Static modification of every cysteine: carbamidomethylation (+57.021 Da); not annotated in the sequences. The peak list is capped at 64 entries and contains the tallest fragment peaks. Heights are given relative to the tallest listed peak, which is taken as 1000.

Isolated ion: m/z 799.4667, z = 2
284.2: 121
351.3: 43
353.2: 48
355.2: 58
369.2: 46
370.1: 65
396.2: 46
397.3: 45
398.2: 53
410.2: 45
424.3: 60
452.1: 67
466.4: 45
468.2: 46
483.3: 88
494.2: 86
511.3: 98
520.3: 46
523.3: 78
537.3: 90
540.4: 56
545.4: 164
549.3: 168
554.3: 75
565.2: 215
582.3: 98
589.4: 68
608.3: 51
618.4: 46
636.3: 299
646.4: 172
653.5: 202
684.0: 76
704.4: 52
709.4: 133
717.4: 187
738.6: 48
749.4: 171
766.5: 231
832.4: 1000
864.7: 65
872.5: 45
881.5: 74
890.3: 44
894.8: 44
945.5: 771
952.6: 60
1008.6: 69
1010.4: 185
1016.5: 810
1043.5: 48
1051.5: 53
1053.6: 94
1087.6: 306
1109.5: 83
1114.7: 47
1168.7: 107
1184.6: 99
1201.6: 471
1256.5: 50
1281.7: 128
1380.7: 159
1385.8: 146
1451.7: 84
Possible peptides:
1. VLALNAALDATDLVAK [0.99]
Elemental formula: C71H124N18O23; Calculated mass: 1596.9087 Da; Error: +6.4 ppm; Matched intensity: 75%; Bond coverage: 14 of 15; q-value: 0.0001; From protein: T-complex protein 1 subunit alpha (CGC20_35015, A0A3Q8IJL9); Measured neutral mass: 1596.919 Da
Peak labels: 284.2 is b3, 369.2 is a4, 397.3 is b4, 483.3 is a5, 494.2 is b5-NH3, 511.3 is b5, 545.4 is y5, 554.3 is a6, 565.2 is b6-NH3, 582.3 is b6, 636.3 is b7-NH3, 646.4 is y6, 653.5 is b7, 717.4 is y7, 749.4 is b8-NH3, 766.5 is b8, 832.4 is y8, 881.5 is b9, 945.5 is y9, 952.6 is b10, 1016.5 is y10, 1053.6 is b11, 1087.6 is y11, 1168.7 is b12, 1184.6 is y12-NH3, 1201.6 is y12, 1281.7 is b13, 1380.7 is b14, 1385.8 is y14, 1451.7 is b15

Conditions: Taxonomy: Leishmania donovani. Sample conditions: strain: HU3; material: promastigote cells; time: mid-logarithmic growth phase; medium: RPMI with 10% fetal bovine serum and hemin. enzyme=trypsin. Instrument of acquisition: LTQ Orbitrap Velos. Fragment tolerance: 0.5 m/z.